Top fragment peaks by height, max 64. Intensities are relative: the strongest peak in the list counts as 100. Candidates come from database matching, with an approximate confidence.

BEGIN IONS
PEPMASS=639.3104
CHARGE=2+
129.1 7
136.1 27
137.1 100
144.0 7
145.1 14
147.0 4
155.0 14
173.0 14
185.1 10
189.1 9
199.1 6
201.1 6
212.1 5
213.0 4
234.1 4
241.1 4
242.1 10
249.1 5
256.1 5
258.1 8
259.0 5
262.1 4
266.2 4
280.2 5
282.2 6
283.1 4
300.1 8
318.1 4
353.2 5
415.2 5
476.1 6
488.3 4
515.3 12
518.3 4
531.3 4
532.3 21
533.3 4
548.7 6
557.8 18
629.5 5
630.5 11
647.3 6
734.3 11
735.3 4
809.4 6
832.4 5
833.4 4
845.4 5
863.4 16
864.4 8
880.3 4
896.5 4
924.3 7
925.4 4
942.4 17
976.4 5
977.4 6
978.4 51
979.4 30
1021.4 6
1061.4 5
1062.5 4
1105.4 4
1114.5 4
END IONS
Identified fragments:
y1 +R[Label:13C(6)15N(4)]	185.1
y4 +YAL	532.3
y5 +D	647.3
y6 +S	734.3
y7 +E	863.4
y8 +D	978.4
y9 +K[Label:13C(6)15N(2)]	1114.5
y9++	557.8
b2 +YK[Label:13C(6)15N(2)]	300.1
b3 +D	415.2
y2-H2O	280.2
y4-NH3	515.3
y7-H2O	845.4
b2-H2O	282.2
p-H2O++	630.5
y4 13C	533.3
y6 13C	735.3
y7 13C	864.4
y8 13C	979.4
Peptide call: YK[Label:13C(6)15N(2)]DESDYALR[Label:13C(6)15N(4)]
Assignment confidence: 99%
Mods: a heavy SILAC label on K2 and a heavy SILAC label on R10; Molecular formula: C43[13C]12H82N8[15N]6O20; Calculated monoisotopic mass: 1276.6054 Da; Protein: Protein SPT2 homolog (SPTY2D1, Q68D10); Location: 630-639; Protein's organism: Homo sapiens; Residues the ladder does not order: Y7-L9

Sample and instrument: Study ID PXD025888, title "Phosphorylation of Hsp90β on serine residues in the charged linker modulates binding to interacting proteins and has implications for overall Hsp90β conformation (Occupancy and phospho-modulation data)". organism=Homo sapiens. Measured on Orbitrap Fusion. Fragments were measured at unit resolution, so match them within 0.5 m/z.